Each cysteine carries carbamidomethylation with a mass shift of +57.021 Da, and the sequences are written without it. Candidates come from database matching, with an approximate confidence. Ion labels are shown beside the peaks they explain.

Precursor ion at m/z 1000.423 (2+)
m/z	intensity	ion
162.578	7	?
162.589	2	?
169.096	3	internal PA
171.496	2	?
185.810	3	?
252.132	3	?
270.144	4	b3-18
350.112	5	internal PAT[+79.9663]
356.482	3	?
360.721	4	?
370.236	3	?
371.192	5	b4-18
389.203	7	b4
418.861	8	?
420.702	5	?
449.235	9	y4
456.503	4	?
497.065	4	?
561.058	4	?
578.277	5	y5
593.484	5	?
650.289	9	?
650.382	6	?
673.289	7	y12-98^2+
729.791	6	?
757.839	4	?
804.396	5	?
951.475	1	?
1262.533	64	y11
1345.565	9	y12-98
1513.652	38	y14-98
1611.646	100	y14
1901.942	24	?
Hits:
1) SSITPAT[+79.9663]PDDEEVETSNK (prob. 90%)
Mods: phosphorylation on T7 | Theoretical neutral mass: 1998.8307 Da | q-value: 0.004 | Protein: Macrophage-capping protein (LOC113114623, A0A6P6QV99) | Residues: 222-239 | Order taken from the database: S1-T4, P5-T7, P8-V13, T15-K18

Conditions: Taxon: Carassius carassius. Recorded for this sample: material: brain; extract: phosphopeptides (TiO2 enrichment). Digested with trypsin. The instrument was Q Exactive.